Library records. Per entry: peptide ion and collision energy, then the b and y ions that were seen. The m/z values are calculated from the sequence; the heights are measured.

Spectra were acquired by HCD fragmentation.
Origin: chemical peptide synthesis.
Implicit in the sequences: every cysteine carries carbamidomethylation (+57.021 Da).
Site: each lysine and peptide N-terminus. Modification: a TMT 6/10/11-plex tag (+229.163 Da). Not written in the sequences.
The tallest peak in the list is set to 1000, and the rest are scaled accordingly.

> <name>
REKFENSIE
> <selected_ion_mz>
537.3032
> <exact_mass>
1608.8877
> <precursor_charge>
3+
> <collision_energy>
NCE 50
         M/Z    abundance          Ion
======================================
     148.060         1000           y1
     193.639          200         b1^2
     258.161          130         b2^2
     261.145          160           y2
     386.271          430           b1
     436.790          140         b3^2
     510.324          170         b4^2
     515.314          580           b2
     574.845          670         b5^2
     631.867          670         b6^2

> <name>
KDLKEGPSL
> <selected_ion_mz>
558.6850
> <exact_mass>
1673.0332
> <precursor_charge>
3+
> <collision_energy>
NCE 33
         M/Z    abundance          Ion
======================================
     294.218          106         b1^2
     316.187           91           y3
     351.731         1000         b2^2
     373.208           61           y4
     408.273          106         b3^2
     502.251           61           y5
     586.902          197         b4^2
     651.423          258         b5^2
     679.934          182         b6^2
     859.509          106           y6
     972.593          242           y7
    1087.620           45           y8

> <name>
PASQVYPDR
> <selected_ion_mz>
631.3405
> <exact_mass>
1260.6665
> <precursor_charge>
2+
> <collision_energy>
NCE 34
         M/Z    abundance          Ion
======================================
     175.119         1000           y1
     387.199          150           y3
     398.260          110           b2
     485.292           70           b3
     550.262           90           y4
     613.351          290           b4
     649.330           70           y5
     712.419          400           b5
     777.389           40           y6
     864.421          110           y7
     875.482          380           b6
     935.458           60           y8
    1087.562          360           b8

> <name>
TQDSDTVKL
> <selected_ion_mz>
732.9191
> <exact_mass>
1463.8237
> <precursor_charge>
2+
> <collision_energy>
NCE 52
         M/Z    abundance          Ion
======================================
     331.218          990           b1
     459.276          400           b2
     489.360          480           y2
     574.303         1000           b3
     588.428          120           y3
     661.335          170           b4
     689.476           90           y4
     776.362          930           b5
     877.410          130           b6

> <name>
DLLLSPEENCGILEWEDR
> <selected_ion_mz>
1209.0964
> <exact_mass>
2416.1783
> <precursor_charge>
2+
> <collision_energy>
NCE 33
         M/Z    abundance          Ion
======================================
     175.119          420           y1
     290.146          170           y2
     345.197          570           b1
     419.188           60           y3
     458.281          640           b2
     571.365         1000           b3
     605.268          260           y4
     684.449          770           b4
     734.310           70           y5
     771.481          590           b5
     823.859           20        y13^2
     847.394           70           y6
     960.479           10           y7
     997.577           40           b7
    1017.500           40           y8
    1126.619           40           b8
    1177.531           30           y9
    1240.662           20           b9
    1291.574           50          y10
    1420.616           30          y11
    1457.714           10          b11
    1570.798           20          b12
    1646.712          110          y13
    1733.744           60          y14
    1846.828           20          y15

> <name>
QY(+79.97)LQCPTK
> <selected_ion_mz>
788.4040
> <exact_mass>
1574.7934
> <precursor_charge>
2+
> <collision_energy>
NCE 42
         M/Z    abundance          Ion
======================================
     358.229          920           b1
     376.276          810           y1
     477.323          140           y2
     574.376         1000           y3
     601.258          530           b2
     714.343          360           b3
     734.407          460           y4
     842.401          360           b4
     862.465          100           y5
     975.549          110           y6
    1002.432          110           b5

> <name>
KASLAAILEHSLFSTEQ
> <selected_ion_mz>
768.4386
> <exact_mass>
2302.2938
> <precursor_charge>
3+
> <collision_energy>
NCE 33
         M/Z    abundance          Ion
======================================
     147.076          682           y1
     276.119          182           y2
     329.736           45         b2^2
     373.252          106         b3^2
     377.167          136           y3
     429.794          136         b4^2
     464.199           91           y4
     465.313          197         b5^2
     500.831          530         b6^2
     557.373          575         b7^2
     587.428           45           b1
     611.267          121           y5
     613.915          439         b8^2
     678.437         1000         b9^2
     746.966          455        b10^2
     790.482          470        b11^2
     847.024          288        b12^2
     920.558          303        b13^2
     929.618           61           b5
     964.074          106        b14^2
    1000.656           45           b6
    1079.120           91        b16^2
    1113.740           91           b7
    1226.824           45           b8
    1355.866          167           b9

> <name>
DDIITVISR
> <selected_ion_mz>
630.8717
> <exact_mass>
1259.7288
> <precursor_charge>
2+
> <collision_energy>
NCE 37
         M/Z    abundance          Ion
======================================
     175.119          710           y1
     262.151          140           y2
     345.197          310           b1
     375.235           90           y3
     460.224         1000           b2
     474.303           90           y4
     573.308          520           b3
     575.351          170           y5
     686.392          480           b4
     688.435          220           y6
     787.440          650           b5
     801.519          590           y7
     886.508          450           b6
     916.546          360           y8
     999.592          150           b7

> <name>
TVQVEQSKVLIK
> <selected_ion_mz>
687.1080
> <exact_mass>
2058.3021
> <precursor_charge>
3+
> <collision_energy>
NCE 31
         M/Z    abundance          Ion
======================================
     331.218          610           b1
     376.276         1000           y1
     430.286          460           b2
     489.360          530           y2
     529.889          250         y5^2
     558.345          440           b3
     573.405          390         y6^2
     602.444          720           y3
     637.434          830         y7^2
     657.413          320           b4
     679.906          970         b8^2
     701.512          420           y4
     701.955          450         y8^2
     729.440          970         b9^2
     751.490          420         y9^2
     785.982          850        b10^2
     815.519          650        y10^2
     842.524          710        b11^2
     865.053          660        y11^2
     914.514          170           b6
    1001.547           90           b7
    1058.770           40           y5
    1273.861           30           y7
    1358.804           20           b8
    1402.903           30           y8

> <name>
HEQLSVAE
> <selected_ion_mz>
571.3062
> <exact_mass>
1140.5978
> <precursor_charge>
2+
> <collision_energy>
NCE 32
         M/Z    abundance          Ion
======================================
     148.060          239           y1
     219.098          609           y2
     318.166           65           y3
     367.229           65           b1
     369.211          587         b4^2
     405.198           43           y4
     412.727         1000         b5^2
     462.261          130         b6^2
     496.272           87           b2
     497.780          130         b7^2
     624.330          283           b3
     737.414          196           b4
     824.446          435           b5
     923.515          217           b6
     994.552           65           b7